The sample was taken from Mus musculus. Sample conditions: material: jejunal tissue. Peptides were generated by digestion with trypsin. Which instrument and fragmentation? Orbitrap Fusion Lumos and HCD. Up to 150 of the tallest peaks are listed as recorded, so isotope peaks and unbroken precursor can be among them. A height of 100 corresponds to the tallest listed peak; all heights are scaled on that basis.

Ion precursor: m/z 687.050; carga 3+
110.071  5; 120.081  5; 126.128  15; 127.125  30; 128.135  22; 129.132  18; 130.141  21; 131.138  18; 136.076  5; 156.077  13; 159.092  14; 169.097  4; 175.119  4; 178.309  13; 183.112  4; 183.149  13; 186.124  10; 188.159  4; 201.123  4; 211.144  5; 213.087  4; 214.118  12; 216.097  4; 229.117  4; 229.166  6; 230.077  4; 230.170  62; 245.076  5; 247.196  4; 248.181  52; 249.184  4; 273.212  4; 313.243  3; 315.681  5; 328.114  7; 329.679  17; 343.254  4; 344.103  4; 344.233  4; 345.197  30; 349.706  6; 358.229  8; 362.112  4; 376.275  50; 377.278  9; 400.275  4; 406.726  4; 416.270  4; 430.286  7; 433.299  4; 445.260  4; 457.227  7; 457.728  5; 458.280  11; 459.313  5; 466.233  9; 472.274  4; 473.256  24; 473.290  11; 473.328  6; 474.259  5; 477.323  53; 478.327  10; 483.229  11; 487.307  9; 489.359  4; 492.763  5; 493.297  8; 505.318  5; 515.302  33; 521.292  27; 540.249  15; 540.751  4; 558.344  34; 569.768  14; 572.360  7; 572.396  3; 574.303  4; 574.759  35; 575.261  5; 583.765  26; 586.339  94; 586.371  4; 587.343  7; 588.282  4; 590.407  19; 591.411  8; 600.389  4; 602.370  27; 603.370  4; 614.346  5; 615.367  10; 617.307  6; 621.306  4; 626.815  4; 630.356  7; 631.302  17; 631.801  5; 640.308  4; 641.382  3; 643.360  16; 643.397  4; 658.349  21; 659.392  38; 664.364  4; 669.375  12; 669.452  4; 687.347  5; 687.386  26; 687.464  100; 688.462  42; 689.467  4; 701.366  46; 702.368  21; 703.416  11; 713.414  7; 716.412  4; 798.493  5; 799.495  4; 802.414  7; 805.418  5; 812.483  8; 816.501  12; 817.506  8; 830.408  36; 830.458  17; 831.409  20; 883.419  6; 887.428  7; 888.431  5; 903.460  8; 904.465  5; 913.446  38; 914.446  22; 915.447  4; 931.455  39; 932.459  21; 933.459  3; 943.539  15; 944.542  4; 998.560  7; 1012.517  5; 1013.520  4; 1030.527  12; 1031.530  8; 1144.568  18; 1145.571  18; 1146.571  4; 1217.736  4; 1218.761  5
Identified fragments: 586.339 b3+, 230.170 whole tag, 477.323 y2+, 376.275 y1+, 701.366 b4+, 931.455 b6+, 913.446 b6-H2O+, 830.408 b5+, 558.344 a3+, 345.197 b1+, 127.125 reporter, 473.256 b2+, 128.135 reporter, 914.446 b6-H2O+ iso1, 932.459 b6+ iso1, 702.368 b4+ iso1, 130.141 reporter, 831.409 b5+ iso1, 590.407 y3+, 131.138 reporter, 1145.571 b8+ iso1, 129.132 reporter, 1144.568 b8+, 126.128 reporter, 183.149 int PL-CO, 1030.527 b7+, 214.118 int VN, 816.501 y5+, 615.367 y9++, 186.124 int VN-CO, 478.327 y2+ iso1, 377.278 y1+ iso1, 817.506 y5+ iso1, 591.411 y3+ iso1, 1031.530 b7+ iso1, 903.460 a6+, 802.414 a5+, 587.343 b3+ iso1, 904.465 a6+ iso1, 459.313 y2-H2O+, 474.259 b2+ iso1, 1012.517 b7-H2O+, 211.144 int PL, 245.076 int DE, 798.493 y5-H2O+, 799.495 y5-H2O+ iso1, 229.117 int LD, 183.112 int TV-H2O, 1146.571 b8+ iso2, 1013.520 b7-H2O+ iso1, 201.123 int TV, 344.233 y4++, 445.260 a2+, 669.452 y4-H2O+, 915.447 b6-H2O+ iso2, 933.459 b6+ iso2, 572.396 y3-H2O+
Top candidate: (tmt)-DQLDETVNVEPLTK(tmt) (99%)
Mods: a TMT 6/10/11-plex tag on the N-terminus and a TMT 6/10/11-plex tag on K14; Calculated mass: 2058.1250 Da; Bonds covered: 13 of 13; Residues whose order the peaks leave open: none